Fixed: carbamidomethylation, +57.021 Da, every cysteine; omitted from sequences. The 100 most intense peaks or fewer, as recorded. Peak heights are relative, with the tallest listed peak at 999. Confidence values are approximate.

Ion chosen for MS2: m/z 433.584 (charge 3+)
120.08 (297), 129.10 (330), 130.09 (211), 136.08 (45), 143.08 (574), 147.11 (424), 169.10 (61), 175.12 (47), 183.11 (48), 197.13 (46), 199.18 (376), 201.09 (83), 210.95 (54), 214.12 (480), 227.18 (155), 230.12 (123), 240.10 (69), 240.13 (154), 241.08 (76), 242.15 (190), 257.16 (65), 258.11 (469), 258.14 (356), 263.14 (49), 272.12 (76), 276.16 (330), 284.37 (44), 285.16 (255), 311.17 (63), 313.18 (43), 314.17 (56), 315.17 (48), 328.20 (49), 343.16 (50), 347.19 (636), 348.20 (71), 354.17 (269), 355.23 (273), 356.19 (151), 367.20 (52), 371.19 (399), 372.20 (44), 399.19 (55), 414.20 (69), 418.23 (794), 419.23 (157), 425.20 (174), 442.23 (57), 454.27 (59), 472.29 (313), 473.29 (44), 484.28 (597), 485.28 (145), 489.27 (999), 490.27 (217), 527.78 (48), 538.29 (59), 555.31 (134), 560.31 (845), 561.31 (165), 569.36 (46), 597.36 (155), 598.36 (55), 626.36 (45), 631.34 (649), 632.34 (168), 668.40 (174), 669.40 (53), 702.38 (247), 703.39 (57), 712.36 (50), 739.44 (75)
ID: LIQELAAAAAAEK, probability 0.99
PTMs: none; Molecular formula: C57H99N15O19; Order not fixed by the main ion series: none
Peak labels: 129.10 [y1-H2O] | 130.09 [y1-NH3] | 143.08 [AA internal] | 147.11 [y1] | 199.18 [a2] | 201.09 [AE internal] | 214.12 [AAA internal] | 227.18 [b2] | 230.12 [QE-CO internal] | 240.10 [QE-H2O internal] | 242.15 [IQ internal] | 258.11 [QE internal] | 258.14 [y2-H2O] | 272.12 [AAE internal] | 276.16 [y2] | 285.16 [AAAA internal] | 314.17 [ELA internal] | 343.16 [AAAE internal] | 347.19 [y3] | 348.20 [y3 isotope] | 355.23 [b3] | 371.19 [IQE internal] | 372.20 [IQE internal isotope] | 418.23 [y4] | 419.23 [y4 isotope] | 442.23 [QELA internal] | 484.28 [b4] | 485.28 [b4 isotope] | 489.27 [y5] | 490.27 [y5 isotope] | 527.78 [y11-H2O++] | 560.31 [y6] | 561.31 [y6 isotope] | 597.36 [b5] | 598.36 [b5 isotope] | 631.34 [y7] | 632.34 [y7 isotope] | 668.40 [b6] | 669.40 [b6 isotope] | 702.38 [y8] | 703.39 [y8 isotope] | 739.44 [b7]

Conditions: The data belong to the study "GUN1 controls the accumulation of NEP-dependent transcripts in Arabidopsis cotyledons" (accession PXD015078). Sample origin: Arabidopsis thaliana. Conditions of this sample: strain: Col-0; genotype: wild type; material: seedlings (cotyledons); treatment: none (no lincomycin); time: 6 days after sowing; extract: soluble protein fraction. Proteolysis was carried out with trypsin. Spectra from Q Exactive.